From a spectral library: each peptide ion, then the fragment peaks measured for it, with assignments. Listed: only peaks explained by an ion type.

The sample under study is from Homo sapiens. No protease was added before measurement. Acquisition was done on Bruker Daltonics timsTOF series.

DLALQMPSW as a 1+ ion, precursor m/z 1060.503
292.124 14 y2
300.150 17 b3
389.181 60 y3
413.228 30 b4
520.217 60 y4
541.290 99 b5
630.273 21 y5-H2O
654.317 10 b6-H2O
672.329 100 b6
761.361 17 y6
832.385 9 y7
Certainty: very strong

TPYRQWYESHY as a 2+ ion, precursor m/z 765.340
406.166 1 y3
535.211 2 y4
995.464 2 b7
1124.512 5 b8
1193.531 2 b9-H2O
1211.537 5 b9
1320.604 7 a10
1330.585 2 b10-H2O
1331.576 2 y9
1348.596 8 b10
1428.606 2 y10
1529.668 100 parent
Certainty: very strong

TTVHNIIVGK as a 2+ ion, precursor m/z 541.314
439.214 19 b4
529.363 17 y5
553.268 54 b5
638.361 24 a6
643.412 59 y6
666.353 63 b6
763.430 16 y7-NH3
779.431 34 b7
780.466 100 y7
861.477 25 b8-NH3
980.561 17 y9
Certainty: very strong